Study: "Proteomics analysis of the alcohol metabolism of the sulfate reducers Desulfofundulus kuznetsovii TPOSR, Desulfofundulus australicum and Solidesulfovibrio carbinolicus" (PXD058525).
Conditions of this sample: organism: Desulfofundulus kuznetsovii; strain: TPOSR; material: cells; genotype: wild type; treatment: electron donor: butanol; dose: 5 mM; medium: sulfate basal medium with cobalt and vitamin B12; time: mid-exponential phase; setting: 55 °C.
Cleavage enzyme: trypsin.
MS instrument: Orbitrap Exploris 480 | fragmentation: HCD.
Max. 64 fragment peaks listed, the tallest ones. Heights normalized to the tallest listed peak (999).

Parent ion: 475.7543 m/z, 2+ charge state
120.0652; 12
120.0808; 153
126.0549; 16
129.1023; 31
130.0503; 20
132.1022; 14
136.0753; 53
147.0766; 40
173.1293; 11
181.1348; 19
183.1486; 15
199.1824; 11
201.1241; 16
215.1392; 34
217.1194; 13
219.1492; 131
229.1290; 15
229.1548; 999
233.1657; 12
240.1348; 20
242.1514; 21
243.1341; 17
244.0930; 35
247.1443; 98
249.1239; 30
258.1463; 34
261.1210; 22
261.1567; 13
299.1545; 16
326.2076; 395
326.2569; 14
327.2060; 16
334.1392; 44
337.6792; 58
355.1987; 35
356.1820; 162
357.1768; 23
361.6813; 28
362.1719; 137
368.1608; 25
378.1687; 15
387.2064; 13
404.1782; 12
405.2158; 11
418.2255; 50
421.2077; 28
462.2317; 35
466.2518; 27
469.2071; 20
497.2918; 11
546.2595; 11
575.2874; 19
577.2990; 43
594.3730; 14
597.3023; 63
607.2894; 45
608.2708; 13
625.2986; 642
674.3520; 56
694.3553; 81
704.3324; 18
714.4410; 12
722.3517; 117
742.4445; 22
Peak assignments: {"y(1) +L": 132.1022, "y(2) +P": 229.1548, "y(3) +P": 326.2076, "b(2) +KE": 258.1463, "b(3) +F": 405.2158, "b(4) +G": 462.2317, "b(5) +Y": 625.2986, "b(6) +P": 722.3517, "b(6)^2": 361.6813, "b(2)-H2O": 240.1348, "b(3)-H2O": 387.2064, "b(5)-H2O": 607.2894, "b(5)-NH3": 608.2708, "a(5)": 597.3023, "a(6)": 694.3553, "int EFG": 334.1392, "int FGY": 368.1608, "Imm-F": 120.0808, "Imm-Y": 136.0753}
Candidate sequences:
1. KEFGYPPL (very strong, 99%)
PTMs: none | Precursor mass error: +3.3 ppm | Intensity explained: 66% | Cleavages seen: 6 of 7 | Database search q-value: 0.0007 | Precursor neutral mass: 949.494 Da | Peptide ends: one end was not made by the enzyme